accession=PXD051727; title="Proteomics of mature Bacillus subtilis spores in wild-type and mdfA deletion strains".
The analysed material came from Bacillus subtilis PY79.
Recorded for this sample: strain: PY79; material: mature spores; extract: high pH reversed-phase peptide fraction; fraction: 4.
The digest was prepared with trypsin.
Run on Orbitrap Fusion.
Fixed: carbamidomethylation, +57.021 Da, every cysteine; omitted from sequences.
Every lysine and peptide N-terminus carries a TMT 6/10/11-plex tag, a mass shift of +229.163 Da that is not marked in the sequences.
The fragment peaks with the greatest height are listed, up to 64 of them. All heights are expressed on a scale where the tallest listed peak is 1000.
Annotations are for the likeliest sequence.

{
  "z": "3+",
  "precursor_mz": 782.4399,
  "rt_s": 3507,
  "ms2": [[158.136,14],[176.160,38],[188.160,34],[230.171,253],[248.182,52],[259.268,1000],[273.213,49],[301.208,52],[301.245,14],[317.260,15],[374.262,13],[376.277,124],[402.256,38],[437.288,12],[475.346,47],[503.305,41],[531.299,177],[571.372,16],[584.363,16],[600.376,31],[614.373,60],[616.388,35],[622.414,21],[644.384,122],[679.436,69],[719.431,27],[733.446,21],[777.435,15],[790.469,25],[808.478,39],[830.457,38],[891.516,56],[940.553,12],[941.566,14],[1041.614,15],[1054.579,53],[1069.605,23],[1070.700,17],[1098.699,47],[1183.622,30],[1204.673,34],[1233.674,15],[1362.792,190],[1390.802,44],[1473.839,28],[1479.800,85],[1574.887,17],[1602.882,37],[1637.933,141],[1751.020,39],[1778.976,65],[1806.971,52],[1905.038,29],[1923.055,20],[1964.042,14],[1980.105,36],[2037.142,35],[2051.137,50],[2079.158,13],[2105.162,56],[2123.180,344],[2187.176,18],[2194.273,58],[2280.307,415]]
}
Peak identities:
mz,ion
230.171,intact tag
531.299,b3
1637.933,y10-CH4SO
376.277,y1
644.384,b4
679.436,y4
614.373,b7²⁺
891.516,y6-CH4SO
1054.579,y7-CH4SO
301.208,b1
1806.971,b12-CH4SO
273.213,a1
475.346,y2
1098.699,b6
1390.802,b8
503.305,a3
1751.020,y11-CH4SO
808.478,y5
402.256,b2
1602.882,b10-CH4SO
616.388,a4
1183.622,y8-CH4SO
1473.839,b9-CH4SO
790.469,y5-H2O
622.414,y3
1070.700,a6
584.363,internal PKE
374.262,a2
Best candidate: ATELPKEYM(+15.99)EGFVK (confident)
Modified residues: oxidation on M9; Formula: C99[13C]12H176N19[15N]3O30S; Mass error: +0.9 ppm; Intensity explained: 37%; Residues whose order the peaks leave open: P5-K6